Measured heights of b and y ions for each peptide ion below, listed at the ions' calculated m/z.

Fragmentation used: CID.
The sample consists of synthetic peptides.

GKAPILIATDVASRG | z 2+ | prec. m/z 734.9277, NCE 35
    232.1404: 6 y2
    257.1608: 73 b3
    319.1725: 41 y3
    347.2365: 8 b7(2+)
    353.1799: 10 y7(2+)
    354.2136: 6 b4
    390.2096: 60 y4
    433.2789: 8 b9(2+)
    445.2405: 8 y9(2+)
    467.2976: 58 b5
    489.2780: 200 y5
    540.3266: 14 b11(2+)
    558.3246: 16 y11(2+)
    580.3817: 158 b6
    604.3049: 179 y6
    606.8510: 181 y12(2+)
    619.3611: 13 b13(2+)
    642.3695: 304 y13(2+)
    693.4658: 296 b7
    697.4117: 202 b14(2+)
    705.3526: 300 y7
    706.4170: 108 y14(2+)
    764.5029: 127 b8
    776.3897: 781 y8
    865.5505: 62 b9
    889.4738: 585 y9
    980.5775: 130 b10
    1002.5579: 329 y10
    1079.6459: 41 b11
    1115.6418: 53 y11
    1150.6830: 40 b12
    1212.6947: 1000 y12
    1237.7151: 13 b13
    1283.7318: 205 y13

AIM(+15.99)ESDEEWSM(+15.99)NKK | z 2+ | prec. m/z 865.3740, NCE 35
    275.2078: 30 y2
    332.1638: 157 b3
    389.2507: 100 y3
    461.2065: 216 b4
    534.2449: 51 y8(2+)
    536.2861: 161 y4
    548.2385: 113 b5
    591.7584: 78 y9(2+)
    623.3181: 681 y5
    635.2744: 197 y10(2+)
    663.2654: 533 b6
    773.3134: 930 y12(2+)
    792.3080: 330 b7
    792.3212: 330 b13(2+)
    809.3975: 949 y6
    921.3506: 317 b8
    938.4400: 471 y7
    1067.4827: 1000 y8
    1107.4299: 285 b9
    1182.5095: 342 y9
    1194.4619: 72 b10
    1269.5416: 506 y10
    1341.4973: 31 b11
    1398.5842: 351 y11
    1455.5403: 98 b12
    1545.6196: 61 y12
    1583.6353: 102 b13

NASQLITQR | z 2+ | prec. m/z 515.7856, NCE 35
    175.1190: 56 y1
    186.0873: 225 b2
    259.1583: 1 y4(2+)
    273.1194: 52 b3
    303.1775: 131 y2
    379.7296: 19 y6(2+)
    401.1779: 80 b4
    404.2252: 1000 y3
    423.2456: 143 y7(2+)
    458.7642: 70 y8(2+)
    627.3461: 425 b6
    630.3933: 348 y5
    728.3937: 54 b7
    758.4519: 294 y6
    845.4839: 581 y7
    856.4523: 39 b8
    916.5211: 6 y8

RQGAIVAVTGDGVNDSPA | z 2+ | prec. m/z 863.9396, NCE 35
    274.1397: 27 y3
    285.1670: 11 b2
    342.1884: 11 b3
    389.1667: 9 y4
    413.2256: 49 b4
    448.7693: 4 b9(2+)
    477.2800: 6 b10(2+)
    503.2096: 49 y5
    526.3096: 169 b5
    563.3042: 33 b12(2+)
    602.2780: 16 y6
    612.8384: 30 b13(2+)
    625.3780: 422 b6
    659.2995: 103 y7
    669.8599: 43 b14(2+)
    696.4152: 333 b7
    727.3734: 76 b15(2+)
    770.8893: 502 b16(2+)
    774.3264: 93 y8
    795.4835: 1000 b8
    819.4157: 432 b17(2+)
    831.3479: 418 y9
    896.5312: 361 b9
    932.3956: 654 y10
    953.5527: 87 b10
    1031.4640: 219 y11
    1068.5796: 209 b11
    1102.5011: 272 y12
    1125.6011: 42 b12
    1201.5696: 127 y13
    1224.6696: 307 b13
    1314.6536: 22 y14
    1338.7124: 69 b14
    1385.6907: 5 y15
    1442.7122: 21 y16
    1453.7394: 144 b15
    1540.7714: 540 b16
    1570.7708: 1 y17

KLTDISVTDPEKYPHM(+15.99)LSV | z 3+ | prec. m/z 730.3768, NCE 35
    205.1183: 6 y2
    242.1863: 22 b2
    286.1761: 55 b5(2+)
    301.6520: 8 y5(2+)
    318.2024: 26 y3
    343.2340: 319 b3
    379.2263: 48 b7(2+)
    458.2609: 131 b4
    465.2378: 30 y4
    487.2637: 114 b9(2+)
    535.7900: 75 b10(2+)
    560.2788: 41 y9(2+)
    571.3450: 120 b5
    600.3113: 134 b11(2+)
    602.2966: 213 y5
    608.8052: 741 y10(2+)
    658.3770: 391 b6
    664.3588: 441 b12(2+)
    666.3187: 501 y11(2+)
    699.3494: 536 y6
    745.8905: 219 b13(2+)
    757.4454: 100 b7
    766.3767: 72 y13(2+)
    794.4169: 67 b14(2+)
    809.8927: 150 y14(2+)
    858.4931: 244 b8
    862.4128: 408 y7
    862.9464: 408 b15(2+)
    866.4348: 232 y15(2+)
    936.4641: 210 b16(2+)
    973.5201: 865 b9
    974.4720: 1000 y17(2+)
    990.5077: 117 y8
    993.0060: 161 b17(2+)
    1036.5221: 280 b18(2+)
    1070.5729: 26 b10
    1119.5503: 7 y9
    1199.6154: 128 b11
    1216.6030: 97 y10
    1327.7103: 26 b12
    1331.6300: 44 y11
    1432.6777: 8 y12
    1618.7781: 4 y14

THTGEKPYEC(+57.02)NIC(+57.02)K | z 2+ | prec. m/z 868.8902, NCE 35
    307.1435: 120 y2
    340.1616: 59 b3
    397.1830: 11 b4
    420.2275: 36 y3
    522.2433: 3 b9(2+)
    526.2256: 182 b5
    534.2704: 40 y4
    602.2586: 9 b10(2+)
    606.2810: 4 y9(2+)
    654.3206: 235 b6
    659.2800: 48 b11(2+)
    694.3011: 134 y5
    699.3130: 13 y11(2+)
    715.8221: 81 b12(2+)
    749.8369: 596 y12(2+)
    751.3734: 38 b7
    795.8374: 275 b13(2+)
    818.3663: 108 y13(2+)
    914.4366: 41 b8
    986.4070: 26 y7
    1043.4792: 170 b9
    1083.4598: 1000 y8
    1203.5099: 45 b10
    1211.5547: 217 y9
    1317.5529: 51 b11
    1340.5973: 44 y10
    1397.6188: 193 y11
    1430.6368: 255 b12
    1498.6665: 209 y12
    1590.6675: 10 b13

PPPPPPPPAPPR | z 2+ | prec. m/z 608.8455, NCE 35
    175.1190: 1 y1
    195.1128: 15 b2
    272.1717: 1 y2
    292.1656: 3 b3
    317.6872: 55 y6(2+)
    366.2136: 52 y7(2+)
    369.2245: 4 y3
    389.2183: 2 b4
    414.7400: 320 y8(2+)
    440.2616: 1 y4
    463.2664: 145 y9(2+)
    486.2711: 1 b5
    511.7927: 1000 y10(2+)
    537.3143: 9 y5
    560.3191: 239 y11(2+)
    583.3239: 2 b6
    634.3671: 21 y6
    680.3766: 1 b7
    731.4199: 13 y7
    777.4294: 1 b8
    828.4727: 66 y8
    848.4665: 2 b9
    925.5254: 26 y9
    945.5193: 1 b10
    1022.5782: 71 y10
    1042.5720: 1 b11
    1119.6310: 2 y11